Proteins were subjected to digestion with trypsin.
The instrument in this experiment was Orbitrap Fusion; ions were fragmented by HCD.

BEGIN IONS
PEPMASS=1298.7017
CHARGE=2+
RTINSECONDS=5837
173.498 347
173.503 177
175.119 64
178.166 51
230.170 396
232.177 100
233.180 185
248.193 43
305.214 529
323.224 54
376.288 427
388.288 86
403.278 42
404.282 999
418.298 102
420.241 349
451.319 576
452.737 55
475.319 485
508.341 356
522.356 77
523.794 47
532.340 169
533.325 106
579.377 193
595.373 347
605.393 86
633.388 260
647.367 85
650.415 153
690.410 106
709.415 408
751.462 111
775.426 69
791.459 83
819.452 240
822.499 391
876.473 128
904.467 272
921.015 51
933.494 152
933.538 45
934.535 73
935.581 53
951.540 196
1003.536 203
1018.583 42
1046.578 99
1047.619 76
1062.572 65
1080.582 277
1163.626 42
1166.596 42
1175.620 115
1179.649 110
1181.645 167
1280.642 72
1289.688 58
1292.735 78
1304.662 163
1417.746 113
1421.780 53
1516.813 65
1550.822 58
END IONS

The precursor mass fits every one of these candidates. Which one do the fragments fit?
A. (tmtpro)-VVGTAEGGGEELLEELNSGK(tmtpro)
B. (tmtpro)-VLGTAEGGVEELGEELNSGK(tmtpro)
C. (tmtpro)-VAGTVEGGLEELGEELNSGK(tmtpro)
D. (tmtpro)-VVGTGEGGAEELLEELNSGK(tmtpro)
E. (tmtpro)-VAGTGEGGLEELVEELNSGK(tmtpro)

(tmtpro)-VAGTGEGGLEELVEELNSGK(tmtpro), listed as E.

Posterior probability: 99%
Fragment assignments:
  305.214 cleaved tag
  376.288 a1
  404.282 b1
  451.319 y1
  475.319 b2
  508.341 y2
  532.340 b3
  595.373 y3
  605.393 a4
  633.388 b4
  690.410 b5
  709.415 y4
  791.459 a6
  819.452 b6
  822.499 y5
  876.473 b7
  933.494 b8
  933.538 y6-H2O
  951.540 y6
  1018.583 a9
  1046.578 b9
  1062.572 y7-H2O
  1080.582 y7
  1175.620 b10
  1179.649 y8
  1289.688 precursor-H2O^2
  1292.735 y9
  1304.662 b11
  1417.746 b12
  1421.780 y10
  1516.813 b13
  1550.822 y11